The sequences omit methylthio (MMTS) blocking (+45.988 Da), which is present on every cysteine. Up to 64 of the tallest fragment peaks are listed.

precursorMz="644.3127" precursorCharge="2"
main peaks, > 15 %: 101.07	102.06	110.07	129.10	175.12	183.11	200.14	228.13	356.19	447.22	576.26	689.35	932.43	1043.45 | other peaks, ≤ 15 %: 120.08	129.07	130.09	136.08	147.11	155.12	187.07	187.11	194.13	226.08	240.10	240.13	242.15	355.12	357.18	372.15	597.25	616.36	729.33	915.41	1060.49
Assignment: NLQNELEKNDA [confident]
Formula: C52H86N16O22; Calculated monoisotopic mass: 1286.6103 Da; Mass error: +0.5 ppm; Matched intensity: 61%; Taxon: Saccharomyces cerevisiae; Measured neutral mass: 1286.611 Da; Residues whose order the peaks leave open: N1-L2, N4-E5, K8-A11
Interpreted peaks: y4 447.22, y5 576.26, y6 689.35, y8 932.43, y9 1060.49, b2 228.13, b3 356.19, y2-H2O 187.07, y8-NH3 915.41, y9-NH3 1043.45, a2 200.14, int(LQ) 242.15, int(NEL) 357.18, int(QNE) 372.15, immonium Q 101.07, immonium E 102.06

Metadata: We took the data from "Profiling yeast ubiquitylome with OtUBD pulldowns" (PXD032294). The analysed material came from Saccharomyces cerevisiae. Conditions of this sample: material: whole cell lysate, affinity pulldown eluate; medium: YPD; time: mid-exponential phase. Digest: trypsin. Acquired on Q Exactive.